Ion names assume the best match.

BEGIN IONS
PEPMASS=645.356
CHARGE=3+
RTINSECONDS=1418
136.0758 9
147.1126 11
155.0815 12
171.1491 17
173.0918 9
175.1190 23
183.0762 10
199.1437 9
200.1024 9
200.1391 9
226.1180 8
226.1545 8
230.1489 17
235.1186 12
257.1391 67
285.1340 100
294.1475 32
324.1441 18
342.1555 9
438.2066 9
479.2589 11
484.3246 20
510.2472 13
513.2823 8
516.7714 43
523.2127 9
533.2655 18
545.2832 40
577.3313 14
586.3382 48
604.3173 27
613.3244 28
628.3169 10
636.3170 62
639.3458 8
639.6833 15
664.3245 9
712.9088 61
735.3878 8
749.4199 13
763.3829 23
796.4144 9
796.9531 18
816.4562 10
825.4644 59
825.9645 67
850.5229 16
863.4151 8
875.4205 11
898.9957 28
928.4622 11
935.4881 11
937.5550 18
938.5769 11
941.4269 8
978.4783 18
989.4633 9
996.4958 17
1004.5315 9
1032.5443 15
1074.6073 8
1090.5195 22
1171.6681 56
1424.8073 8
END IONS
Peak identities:
b2	285.1340
a2	257.1391
y16²⁺ iso1	825.9645
y13²⁺	712.9088
y16²⁺	825.4644
y10	1171.6681
y10²⁺	586.3382
y17²⁺	898.9957
y1	175.1190
b8	763.3829
y4	484.3246
y15²⁺	796.9531
y8	937.5550
b3-H2O	324.1441
int. TK	230.1489
y7	850.5229
parent-NH3³⁺	639.6833
y10-H2O²⁺	577.3313
b5	510.2472
int. PH	235.1186
int. GP	155.0815
y16-H2O²⁺	816.4562
b3	342.1555
b7	664.3245
int. KP	226.1545
int. GPA	226.1180
parent-H2O³⁺	639.3458
y9	1074.6073
y13	1424.8073
a8	735.3878
Proposed sequence: HFGPAPGVPHSHTKPLVR 0.99
Modified residues: none | Monoisotopic mass: 1933.0435 Da | Matched intensity: 59% | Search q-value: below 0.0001 | Protein: Large ribosomal subunit protein eL18 (103315334, A0A7M7H1R7) | Stretches of unproven order: P4-A5, P6-G7, H12-K14, P15-V17

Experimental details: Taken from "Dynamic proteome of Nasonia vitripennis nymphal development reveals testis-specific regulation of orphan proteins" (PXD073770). Derived from Nasonia vitripennis. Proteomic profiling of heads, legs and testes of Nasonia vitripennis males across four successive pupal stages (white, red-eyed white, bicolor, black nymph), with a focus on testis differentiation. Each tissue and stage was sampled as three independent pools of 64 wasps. Proteins were digested with trypsin. Instrument used: Q Exactive HF.